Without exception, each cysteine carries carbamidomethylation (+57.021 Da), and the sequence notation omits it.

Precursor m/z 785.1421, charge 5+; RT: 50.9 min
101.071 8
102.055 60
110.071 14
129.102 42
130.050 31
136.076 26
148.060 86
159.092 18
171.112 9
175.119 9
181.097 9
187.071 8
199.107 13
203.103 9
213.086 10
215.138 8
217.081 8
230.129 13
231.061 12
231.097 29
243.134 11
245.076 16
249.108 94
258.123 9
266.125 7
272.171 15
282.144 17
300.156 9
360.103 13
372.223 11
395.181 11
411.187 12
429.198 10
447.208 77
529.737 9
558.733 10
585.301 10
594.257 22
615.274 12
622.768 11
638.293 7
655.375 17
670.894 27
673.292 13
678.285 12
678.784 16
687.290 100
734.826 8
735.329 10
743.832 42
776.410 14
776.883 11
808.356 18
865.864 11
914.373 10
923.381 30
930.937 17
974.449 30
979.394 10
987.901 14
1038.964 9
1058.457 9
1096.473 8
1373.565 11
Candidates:
  WAHDKFSGEEGEIEDDESGTENREEKDNIQPTTE	90%
Chemical formula: C162H241N45O69 | Monoisotopic mass: 3920.6733 Da | Share of listed intensity explained: 80% | Precursor neutral mass: 3920.674 Da | Stretches of unproven order: W1-A2, D4-E9, G19-Q30, P31-T32
Explained peaks:
mz,ion
687.290,b12++
249.108,y2
148.060,y1
447.208,y4
102.055,imm(E)
743.832,b13++
130.050,y1-H2O
923.381,b16++
974.449,y17++
231.097,y2-H2O
594.257,b10++
159.092,imm(W)
808.356,b14++
282.144,internal-GEI-H2O
930.937,y16++
678.784,b12-NH3++
245.076,internal-ED
987.901,b17++
110.071,imm(H)
360.103,internal-EDD
230.129,a2
199.107,internal-PT
231.061,internal-DD
678.285,b12-H2O++
865.864,b15++
243.134,internal-EI
622.768,b11++
1373.565,b12
395.181,b3
979.394,b17-NH3++
429.198,y4-H2O
914.373,b16-H2O++
735.329,b13-H2O++ M+1
181.097,internal-PT-H2O
171.112,internal-PT-CO
258.123,b2
203.103,internal-TT
300.156,internal-GEI
1058.457,b9
1038.964,y18++
529.737,b9++
101.071,imm(Q)
217.081,internal-ES
215.138,internal-EI-CO
1096.473,y19++
734.826,b13-H2O++
187.071,internal-GE

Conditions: The sample was obtained from Homo sapiens. The sample: method: strong cation exchange fractionation; extract: strong cation exchange peptide fraction; fraction: SCX fraction 5. Spectra were acquired by HCD fragmentation.